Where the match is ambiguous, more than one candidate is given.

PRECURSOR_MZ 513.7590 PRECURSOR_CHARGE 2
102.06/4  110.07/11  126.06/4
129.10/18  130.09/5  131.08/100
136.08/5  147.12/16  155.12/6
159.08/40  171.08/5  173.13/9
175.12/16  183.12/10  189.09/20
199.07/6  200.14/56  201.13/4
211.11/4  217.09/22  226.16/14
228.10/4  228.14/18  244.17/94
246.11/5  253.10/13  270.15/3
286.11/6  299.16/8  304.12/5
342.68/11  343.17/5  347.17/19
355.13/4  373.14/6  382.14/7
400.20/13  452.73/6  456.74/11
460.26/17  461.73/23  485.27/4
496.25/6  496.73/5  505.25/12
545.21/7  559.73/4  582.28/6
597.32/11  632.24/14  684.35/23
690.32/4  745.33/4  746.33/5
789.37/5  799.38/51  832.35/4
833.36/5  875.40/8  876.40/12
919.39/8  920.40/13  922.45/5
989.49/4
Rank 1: NLDSHLGDR
Match confidence: 99%
Elemental formula: C41H67N15O16 | Calculated monoisotopic mass: 1025.4890 Da | Precursor error: +14.0 ppm | Intensity explained: 33% | Bonds covered: 7 of 8 | Source protein: ABC transporter permease (BTBSAS_60025, A0A1D2KTF5) | Measured neutral mass: 1025.503 Da
Annotation: a2 200.14, y7 799.38, y6 684.35, y3 347.17, b2 228.14, y4 460.26, y1 175.12, y7²⁺ 400.20, precursor-NH3²⁺ 505.25, y5 597.32, imm H 110.07, y6²⁺ 342.68, y8²⁺ 456.74, y5²⁺ 299.16, b3 343.17, b2-NH3 211.11

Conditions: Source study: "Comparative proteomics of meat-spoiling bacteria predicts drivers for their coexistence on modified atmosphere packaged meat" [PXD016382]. The sample: material: bacterial cells; medium: meat simulation medium; time: exponential growth phase. The protease here was trypsin. Instrument used: Q Exactive HF-X. Fragmentation used: HCD.